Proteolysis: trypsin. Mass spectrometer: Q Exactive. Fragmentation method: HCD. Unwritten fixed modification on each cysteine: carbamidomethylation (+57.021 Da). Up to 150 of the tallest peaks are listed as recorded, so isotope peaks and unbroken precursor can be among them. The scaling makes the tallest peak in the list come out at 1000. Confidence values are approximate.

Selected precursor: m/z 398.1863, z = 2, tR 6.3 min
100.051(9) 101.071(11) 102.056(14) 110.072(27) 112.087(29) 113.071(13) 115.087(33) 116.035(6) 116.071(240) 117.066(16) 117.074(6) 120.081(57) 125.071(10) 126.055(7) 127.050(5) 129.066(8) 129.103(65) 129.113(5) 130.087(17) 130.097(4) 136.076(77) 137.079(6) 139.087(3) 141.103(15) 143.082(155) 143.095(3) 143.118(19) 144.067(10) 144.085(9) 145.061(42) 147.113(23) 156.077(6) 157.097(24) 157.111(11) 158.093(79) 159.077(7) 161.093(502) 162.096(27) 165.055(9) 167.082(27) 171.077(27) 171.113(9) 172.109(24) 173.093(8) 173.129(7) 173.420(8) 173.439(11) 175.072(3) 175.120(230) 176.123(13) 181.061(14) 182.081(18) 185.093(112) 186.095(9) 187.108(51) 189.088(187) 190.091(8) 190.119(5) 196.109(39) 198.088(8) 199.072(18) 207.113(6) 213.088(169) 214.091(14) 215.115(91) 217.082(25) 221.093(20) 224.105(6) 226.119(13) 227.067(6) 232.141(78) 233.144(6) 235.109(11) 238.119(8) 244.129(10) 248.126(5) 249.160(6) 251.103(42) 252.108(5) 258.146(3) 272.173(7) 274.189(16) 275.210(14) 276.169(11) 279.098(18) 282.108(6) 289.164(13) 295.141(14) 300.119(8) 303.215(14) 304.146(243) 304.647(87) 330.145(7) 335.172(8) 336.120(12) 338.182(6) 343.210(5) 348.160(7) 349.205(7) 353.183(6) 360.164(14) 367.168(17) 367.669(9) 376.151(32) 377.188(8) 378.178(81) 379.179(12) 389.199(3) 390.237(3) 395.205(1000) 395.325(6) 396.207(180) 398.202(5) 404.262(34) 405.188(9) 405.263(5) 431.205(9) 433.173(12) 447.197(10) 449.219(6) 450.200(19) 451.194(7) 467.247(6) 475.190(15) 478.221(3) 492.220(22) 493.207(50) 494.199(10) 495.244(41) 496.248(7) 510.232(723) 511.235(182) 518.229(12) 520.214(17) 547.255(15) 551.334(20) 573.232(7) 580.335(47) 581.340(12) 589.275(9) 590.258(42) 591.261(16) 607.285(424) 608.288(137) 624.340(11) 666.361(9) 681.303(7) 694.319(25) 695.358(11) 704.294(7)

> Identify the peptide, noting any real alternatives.
TSPDYGR
Probability correct: 99%

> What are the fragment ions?
- 112.087: immonium R-NH3
- 129.113: immonium R
- 136.076: immonium Y
- 137.079: immonium Y iso1
- 157.097: internal-SP-CO
- 158.093: y1-NH3
- 161.093: a2
- 162.096: a2 iso1
- 167.082: internal-SP-H2O
- 171.077: b2-H2O
- 175.120: y1
- 176.123: y1 iso1
- 185.093: internal-SP
- 186.095: internal-SP iso1
- 189.088: b2
- 190.091: b2 iso1
- 213.088: internal-PD
- 214.091: internal-PD iso1
- 215.115: y2-NH3
- 221.093: internal-YG
- 232.141: y2
- 233.144: y2 iso1
- 251.103: internal-DY-CO
- 252.108: internal-DY-CO iso1
- 258.146: a3
- 279.098: internal-DY
- 282.108: internal-SPD-H2O
- 295.141: y5-H2O++
- 300.119: internal-SPD
- 304.146: y5++
- 304.647: y5++ iso1
- 336.120: internal-DYG
- 376.151: internal-PDY
- 378.178: y3-NH3
- 379.179: y3-NH3 iso1
- 395.205: y3
- 396.207: y3 iso1
- 433.173: internal-PDYG
- 492.220: y4-H2O
- 493.207: y4-NH3
- 510.232: y4
- 511.235: y4 iso1
- 589.275: y5-H2O
- 590.258: y5-NH3
- 591.261: y5-NH3 iso1
- 607.285: y5
- 608.288: y5 iso1
- 694.319: y6